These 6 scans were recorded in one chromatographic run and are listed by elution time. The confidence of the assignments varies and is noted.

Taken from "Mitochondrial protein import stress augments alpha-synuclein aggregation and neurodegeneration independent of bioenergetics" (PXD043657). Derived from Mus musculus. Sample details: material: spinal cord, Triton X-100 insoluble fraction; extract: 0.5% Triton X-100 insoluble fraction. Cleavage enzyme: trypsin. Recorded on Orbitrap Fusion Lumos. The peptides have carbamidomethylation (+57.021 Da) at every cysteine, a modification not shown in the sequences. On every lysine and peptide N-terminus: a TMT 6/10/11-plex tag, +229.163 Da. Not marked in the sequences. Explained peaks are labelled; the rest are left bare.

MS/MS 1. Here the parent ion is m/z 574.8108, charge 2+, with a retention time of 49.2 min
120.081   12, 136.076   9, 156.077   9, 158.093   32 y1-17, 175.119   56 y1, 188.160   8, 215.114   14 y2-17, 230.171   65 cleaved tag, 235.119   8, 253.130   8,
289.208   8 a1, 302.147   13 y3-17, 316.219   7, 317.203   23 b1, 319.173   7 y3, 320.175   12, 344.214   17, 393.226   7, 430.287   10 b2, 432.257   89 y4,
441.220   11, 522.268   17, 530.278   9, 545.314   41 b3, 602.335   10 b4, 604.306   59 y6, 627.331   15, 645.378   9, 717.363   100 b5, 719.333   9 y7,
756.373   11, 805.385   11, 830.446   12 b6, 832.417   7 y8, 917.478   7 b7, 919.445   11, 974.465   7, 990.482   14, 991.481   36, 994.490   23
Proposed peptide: SLDGDLSGR (confidence 99%)
Measured neutral mass: 1147.607 Da

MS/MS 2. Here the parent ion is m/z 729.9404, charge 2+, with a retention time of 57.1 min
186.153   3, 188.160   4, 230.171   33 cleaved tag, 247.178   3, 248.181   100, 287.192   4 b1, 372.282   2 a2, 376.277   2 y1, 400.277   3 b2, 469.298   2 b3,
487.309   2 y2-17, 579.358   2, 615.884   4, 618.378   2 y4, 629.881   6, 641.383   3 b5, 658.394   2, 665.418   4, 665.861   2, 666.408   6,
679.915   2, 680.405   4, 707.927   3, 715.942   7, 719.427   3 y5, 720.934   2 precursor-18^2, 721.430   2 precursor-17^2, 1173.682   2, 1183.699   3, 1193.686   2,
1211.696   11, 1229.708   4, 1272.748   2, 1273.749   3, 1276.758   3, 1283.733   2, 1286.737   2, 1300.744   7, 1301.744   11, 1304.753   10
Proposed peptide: GLS(-18.01)ATVTGGQK (confidence 25%) / GLSAT(-18.01)VTGGQK (confidence 15%)
Measured neutral mass: 1457.866 Da

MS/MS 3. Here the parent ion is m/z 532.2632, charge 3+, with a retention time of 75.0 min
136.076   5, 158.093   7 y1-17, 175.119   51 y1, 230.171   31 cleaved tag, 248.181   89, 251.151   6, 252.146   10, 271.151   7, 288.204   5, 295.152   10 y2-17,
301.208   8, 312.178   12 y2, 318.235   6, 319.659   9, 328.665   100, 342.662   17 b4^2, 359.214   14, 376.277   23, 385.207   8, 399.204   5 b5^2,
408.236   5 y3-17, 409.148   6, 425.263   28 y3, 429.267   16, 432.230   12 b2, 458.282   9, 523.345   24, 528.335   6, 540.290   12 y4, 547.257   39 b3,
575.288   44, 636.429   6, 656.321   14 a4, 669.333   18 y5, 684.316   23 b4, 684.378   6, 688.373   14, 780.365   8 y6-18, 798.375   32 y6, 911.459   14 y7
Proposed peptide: DSDHLEEDIHR (confidence 99%)
Measured neutral mass: 1593.768 Da

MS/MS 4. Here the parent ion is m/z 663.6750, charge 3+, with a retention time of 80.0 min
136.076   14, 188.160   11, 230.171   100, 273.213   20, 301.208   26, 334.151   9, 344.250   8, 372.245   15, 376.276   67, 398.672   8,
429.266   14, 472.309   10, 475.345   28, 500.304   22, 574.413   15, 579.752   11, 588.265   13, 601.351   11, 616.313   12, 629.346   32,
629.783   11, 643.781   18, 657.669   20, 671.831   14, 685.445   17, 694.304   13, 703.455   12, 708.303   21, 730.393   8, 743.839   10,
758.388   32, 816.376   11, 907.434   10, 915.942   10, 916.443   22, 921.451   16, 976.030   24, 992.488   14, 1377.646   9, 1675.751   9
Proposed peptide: no confident match
Measured neutral mass: 1988.003 Da

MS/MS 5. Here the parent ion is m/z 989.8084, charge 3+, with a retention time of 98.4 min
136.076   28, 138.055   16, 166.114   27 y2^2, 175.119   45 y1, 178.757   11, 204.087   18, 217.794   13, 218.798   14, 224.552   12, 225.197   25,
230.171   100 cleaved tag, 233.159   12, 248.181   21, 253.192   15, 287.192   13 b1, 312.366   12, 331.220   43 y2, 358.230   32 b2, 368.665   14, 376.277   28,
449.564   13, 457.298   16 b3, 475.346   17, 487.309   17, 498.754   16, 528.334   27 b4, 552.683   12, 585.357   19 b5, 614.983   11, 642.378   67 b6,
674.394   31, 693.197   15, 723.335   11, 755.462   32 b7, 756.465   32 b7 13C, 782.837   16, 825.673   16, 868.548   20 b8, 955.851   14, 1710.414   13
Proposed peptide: GAVAGGLIQDLDNCSVM(+15.99)AVDCEDRR isolated at M+1 (confidence 90%)
Measured neutral mass: 2966.403 Da (M+1 peak)

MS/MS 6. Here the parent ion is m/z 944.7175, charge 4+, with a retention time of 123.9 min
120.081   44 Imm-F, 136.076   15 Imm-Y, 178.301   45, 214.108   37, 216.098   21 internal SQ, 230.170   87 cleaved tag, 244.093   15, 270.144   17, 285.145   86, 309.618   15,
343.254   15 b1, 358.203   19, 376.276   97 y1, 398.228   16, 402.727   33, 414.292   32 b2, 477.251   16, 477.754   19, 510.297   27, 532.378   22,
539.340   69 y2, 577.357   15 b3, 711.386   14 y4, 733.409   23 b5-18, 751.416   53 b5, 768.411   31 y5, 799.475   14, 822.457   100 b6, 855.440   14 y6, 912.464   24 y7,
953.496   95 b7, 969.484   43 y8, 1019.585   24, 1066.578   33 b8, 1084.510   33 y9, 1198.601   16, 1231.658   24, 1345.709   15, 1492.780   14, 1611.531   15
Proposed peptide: LAYSSAMLSSAESSLDFSQSSSLLN(+0.98)GGSGGDYK (confidence 90%)
Measured neutral mass: 3774.841 Da